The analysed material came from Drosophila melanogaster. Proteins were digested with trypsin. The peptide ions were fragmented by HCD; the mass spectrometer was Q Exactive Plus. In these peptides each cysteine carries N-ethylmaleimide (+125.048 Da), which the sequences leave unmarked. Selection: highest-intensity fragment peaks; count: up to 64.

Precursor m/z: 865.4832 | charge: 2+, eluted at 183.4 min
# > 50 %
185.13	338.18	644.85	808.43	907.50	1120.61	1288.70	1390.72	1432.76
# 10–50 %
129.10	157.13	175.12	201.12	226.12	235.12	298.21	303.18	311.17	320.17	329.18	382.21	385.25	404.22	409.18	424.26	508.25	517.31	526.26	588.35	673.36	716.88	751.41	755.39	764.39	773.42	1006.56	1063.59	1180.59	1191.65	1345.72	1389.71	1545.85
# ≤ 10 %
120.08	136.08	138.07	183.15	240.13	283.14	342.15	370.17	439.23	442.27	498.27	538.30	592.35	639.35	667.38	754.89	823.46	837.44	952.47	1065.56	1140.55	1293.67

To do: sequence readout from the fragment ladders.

Precursor m/z = 865.4832, charge = 2+, neutral mass = 1728.952 Da.

Stepping through the y ions from the C-terminus, beginning from water plus a proton (19.018):
y1 175.12: +156.10 = R
y? 303.18: +128.06 = a gap that fits Q, or A + G (order open)
y? 404.22: +101.04 = T
y? 517.31: +113.09 = L/I
y? 588.35: +71.04 = A
y? 751.41: +163.06 = Y
y? 808.43: +57.02 = G
y? 907.50: +99.07 = V
y? 1006.56: +99.06 = V
y? 1063.59: +57.03 = G
y? 1120.61: +57.02 = G
y? 1191.65: +71.04 = A
y? 1288.70: +97.05 = P
y? 1345.72: +57.02 = G
y? 1432.76: +87.04 = S
y? 1545.85: +113.09 = L/I
Remaining mass between the last y ion and MH+: 184.11 = a gap that fits A + L/I (order open)

b ladder from the N-terminus, baseline proton = 1.007:
b2 185.13: +184.12 = a gap that fits A + L/I (order open)
b3 298.21: +113.08 = L/I
b4 385.25: +87.04 = S
b5 442.27: +57.02 = G
b? 667.38: +225.11 = a gap that fits P + Q (order open)
b? 823.46: +156.08 = a gap that fits G + V (order open)

Reading, N- to C-terminus: (184.12 Da)LSGPAGGVVGYALT(128.06 Da)R (unresolved stretches are given as masses). L = Leu or Ile.

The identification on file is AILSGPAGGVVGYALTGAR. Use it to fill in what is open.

184.12 Da is AI, whose residues add up to 184.121.
128.06 Da is GA, whose residues add up to 128.059.
Peptide mass: 1728.952 Da (calculated).

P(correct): 99%
Ions assigned:
y1: 175.12
y3: 303.18
y4: 404.22
y5: 517.31
y6: 588.35
y7: 751.41
y8: 808.43
y9: 907.50
y10: 1006.56
y11: 1063.59
y12: 1120.61
y13: 1191.65
y14: 1288.70
y14(2+): 644.85
y15: 1345.72
y15(2+): 673.36
y16: 1432.76
y16(2+): 716.88
y17: 1545.85
y17(2+): 773.42
b2: 185.13
b3: 298.21
b4: 385.25
b5: 442.27
b8: 667.38
b10: 823.46
b5-H2O: 424.26
b7-H2O: 592.35
a2: 157.13
internal LS: 201.12
internal GPA: 226.12
internal GPAG: 283.14
internal PAGGV: 382.21
Y immonium: 136.08